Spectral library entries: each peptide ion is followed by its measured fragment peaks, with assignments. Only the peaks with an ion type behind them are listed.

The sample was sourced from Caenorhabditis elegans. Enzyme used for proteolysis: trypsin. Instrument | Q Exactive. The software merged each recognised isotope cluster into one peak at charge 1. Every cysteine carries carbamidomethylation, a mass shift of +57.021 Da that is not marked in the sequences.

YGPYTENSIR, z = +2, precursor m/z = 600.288
719.37  100 = y6
979.48  75 = y8
882.43  61 = y7
233.13  48 = int(PY-CO)
1036.51  27 = y9
961.47  27 = y8-H2O
618.32  25 = y5
489.28  16 = y4
175.12  14 = y1
261.12  13 = int(PY)
155.08  11 = int(GP)
375.23  8 = y3
318.15  8 = b3
221.09  7 = b2
509.75  4 = y9-H2O++
193.10  3 = a2
290.15  3 = a3
864.42  3 = y7-H2O
432.71  2 = y7-H2O++
518.75  2 = y9++
288.20  1 = y2
265.12  1 = int(YT)
Conf.: secure, 99%

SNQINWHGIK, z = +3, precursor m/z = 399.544
754.40  100 = y6
147.11  68 = y1
454.28  51 = y4
317.22  44 = y3
202.08  38 = b2
185.06  34 = b2-NH3
640.35  29 = y5
159.09  24 = immonium W
Conf.: secure, 99%

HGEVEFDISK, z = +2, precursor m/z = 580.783
1160.56  100 = prec
814.33  85 = b7
234.14  53 = y2
195.09  35 = b2
147.11  35 = y1
1023.50  33 = y9
552.24  21 = b5
216.13  18 = y2-H2O
347.23  18 = y3
423.20  16 = b4
927.42  14 = b8
306.12  8 = b3-H2O
167.09  8 = a2
966.48  7 = y8
395.20  7 = a4
899.42  7 = a8
263.10  7 = int(FD)
415.18  6 = int(GEVE)
796.33  6 = b7-H2O
837.43  6 = y7
392.14  6 = int(EFD)
699.31  4 = b6
738.36  4 = y6
201.12  4 = int(IS)
229.12  3 = int(EV)
Conf.: secure, 99%

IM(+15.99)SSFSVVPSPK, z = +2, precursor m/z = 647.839
1034.55  100 = y10
428.25  97 = y4
261.13  48 = b2
244.17  41 = y2
527.31  26 = y5
947.52  25 = y9
860.48  23 = y8
410.24  21 = y4-H2O
713.42  19 = y7
235.07  17 = int(M(+15.99)S)
615.84  9 = prec-CH4SO++
197.13  6 = b2-CH4SO
147.11  6 = y1
331.20  5 = y3
Conf.: secure, 99%